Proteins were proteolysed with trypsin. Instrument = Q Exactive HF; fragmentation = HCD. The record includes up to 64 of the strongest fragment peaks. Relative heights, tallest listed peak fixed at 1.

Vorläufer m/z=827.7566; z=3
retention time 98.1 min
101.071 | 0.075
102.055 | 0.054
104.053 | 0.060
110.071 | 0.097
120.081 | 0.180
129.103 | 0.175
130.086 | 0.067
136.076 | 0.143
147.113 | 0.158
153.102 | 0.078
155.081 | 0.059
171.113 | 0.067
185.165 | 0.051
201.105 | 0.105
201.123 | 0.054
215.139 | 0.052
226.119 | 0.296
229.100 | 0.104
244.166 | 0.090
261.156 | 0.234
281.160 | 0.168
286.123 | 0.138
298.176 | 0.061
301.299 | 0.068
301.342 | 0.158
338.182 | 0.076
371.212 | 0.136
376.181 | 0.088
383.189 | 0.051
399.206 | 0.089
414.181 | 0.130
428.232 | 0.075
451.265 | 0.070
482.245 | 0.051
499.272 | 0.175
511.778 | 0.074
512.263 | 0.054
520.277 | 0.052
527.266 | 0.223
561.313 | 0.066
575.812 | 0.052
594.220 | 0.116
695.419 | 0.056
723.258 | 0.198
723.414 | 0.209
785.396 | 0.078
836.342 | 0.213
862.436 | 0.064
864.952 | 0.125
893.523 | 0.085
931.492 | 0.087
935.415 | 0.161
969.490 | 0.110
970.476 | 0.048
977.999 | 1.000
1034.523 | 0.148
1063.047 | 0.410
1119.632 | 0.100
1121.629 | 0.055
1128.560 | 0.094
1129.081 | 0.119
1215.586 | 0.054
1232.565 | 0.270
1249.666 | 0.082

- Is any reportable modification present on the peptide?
  No modifications to list.

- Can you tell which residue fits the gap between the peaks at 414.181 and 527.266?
  The match is leucine or isoleucine (L/I): gap 113.085, residue mass 113.084.

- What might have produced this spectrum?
  AGPMGLPEIRQVPTVVIECDDNK (prob. 0.99)

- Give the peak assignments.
  101.071: a2, 102.055: imm(E), 104.053: imm(M), 129.103: y1-H2O, 130.086: y1-NH3, 147.113: y1, 155.081: int GP, 171.113: int GL, 201.105: int PM-CO, 201.123: int TV, 226.119: b3, 229.100: int PM, 261.156: y2, 286.123: int GPM, 298.176: int VPT, 376.181: y3, 399.206: int PMGL, 414.181: b5, 499.272: a6, 511.778: b10²⁺, 527.266: b6, 575.812: b11²⁺, 594.220: y5, 723.258: y6, 723.414: int PEIRQV, 836.342: y7, 864.952: y15²⁺, 935.415: y8, 969.490: y17-NH3²⁺, 977.999: y17²⁺, 1034.523: y18²⁺, 1063.047: y19²⁺, 1128.560: y20²⁺, 1232.565: y11, 1249.666: b12

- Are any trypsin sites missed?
  1 found, after R10.

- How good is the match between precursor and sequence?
  The computed m/z is 827.7541; the error is therefore +3.1 ppm.